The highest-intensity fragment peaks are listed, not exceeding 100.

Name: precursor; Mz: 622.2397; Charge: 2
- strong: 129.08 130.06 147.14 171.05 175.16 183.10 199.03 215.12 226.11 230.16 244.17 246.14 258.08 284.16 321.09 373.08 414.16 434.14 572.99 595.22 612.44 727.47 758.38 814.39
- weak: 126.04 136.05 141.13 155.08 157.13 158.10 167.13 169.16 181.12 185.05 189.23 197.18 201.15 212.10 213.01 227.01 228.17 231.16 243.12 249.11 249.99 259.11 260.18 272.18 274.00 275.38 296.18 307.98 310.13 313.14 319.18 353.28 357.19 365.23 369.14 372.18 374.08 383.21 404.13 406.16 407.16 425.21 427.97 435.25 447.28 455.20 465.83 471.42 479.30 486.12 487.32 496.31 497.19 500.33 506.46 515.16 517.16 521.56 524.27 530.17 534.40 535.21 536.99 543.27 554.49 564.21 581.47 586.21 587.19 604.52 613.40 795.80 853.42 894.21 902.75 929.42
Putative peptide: ESDSDS[+79.9663]EGPIK [60%] / ESDS[+79.9663]DSEGPIK [25%] / ES[+79.9663]DSDSEGPIK [15%]
The fragments leave the site open.
Protein: Phosphatase and actin regulator 4 (Phactr4, Q501J7); Location: 502-512; Protein's organism: Mus musculus
Fragment matches (top candidate):
129.08 → y1-18
147.14 → y1
189.23 → a2
199.03 → b2-18
357.19 → y3
414.16 → y4
543.27 → y5
572.99 → p-98^2+
814.39 → y8-98
929.42 → y9-98

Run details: organism=Mus musculus. Tandem mass spectra were obtained on Orbitrap Fusion Lumos. Fragment m/z values are accurate only to about 0.5.